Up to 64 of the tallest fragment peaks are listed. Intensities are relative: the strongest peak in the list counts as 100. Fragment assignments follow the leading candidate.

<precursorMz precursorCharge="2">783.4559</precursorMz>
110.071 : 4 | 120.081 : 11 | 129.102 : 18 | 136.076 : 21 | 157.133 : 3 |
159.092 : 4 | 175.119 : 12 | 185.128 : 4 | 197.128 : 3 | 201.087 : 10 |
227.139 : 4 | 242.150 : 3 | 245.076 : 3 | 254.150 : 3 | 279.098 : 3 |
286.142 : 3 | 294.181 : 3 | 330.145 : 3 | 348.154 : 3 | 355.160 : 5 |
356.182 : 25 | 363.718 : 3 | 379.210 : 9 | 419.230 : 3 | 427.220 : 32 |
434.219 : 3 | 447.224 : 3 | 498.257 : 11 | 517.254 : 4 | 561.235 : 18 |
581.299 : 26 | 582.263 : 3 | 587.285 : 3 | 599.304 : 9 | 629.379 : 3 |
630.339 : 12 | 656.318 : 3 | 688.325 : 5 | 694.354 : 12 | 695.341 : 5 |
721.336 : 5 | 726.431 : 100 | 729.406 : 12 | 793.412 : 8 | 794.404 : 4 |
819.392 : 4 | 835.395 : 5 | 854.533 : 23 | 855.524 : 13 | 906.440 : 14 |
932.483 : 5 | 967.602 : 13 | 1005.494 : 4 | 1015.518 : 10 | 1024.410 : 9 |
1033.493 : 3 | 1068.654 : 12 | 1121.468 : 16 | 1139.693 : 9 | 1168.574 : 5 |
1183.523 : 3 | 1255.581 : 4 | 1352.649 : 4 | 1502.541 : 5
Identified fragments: y6 at 726.431, b4 at 427.220, b6-H2O at 581.299, b3 at 356.182, y7 at 854.533, y8 at 967.602, y1 at 175.119, y9 at 1068.654, b5 at 498.257, imm F at 120.081, int(AE) at 201.087, b6 at 599.304, y10 at 1139.693, b2 at 227.139, y5 at 629.379
Hits:
  (+42.01)-IAEAATLKPPPFLR, 0.99
Modifications: acetylation on the N-terminus; Molecular formula: C74H120N18O19; Precursor error: -0.3 ppm; Matched intensity: 50%; Neutral mass: 1564.897 Da; Order not fixed by the main ion series: I1-A2, P10-L13

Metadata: The sample analysed here came from Homo sapiens. Digestion was done with trypsin. These are HCD spectra.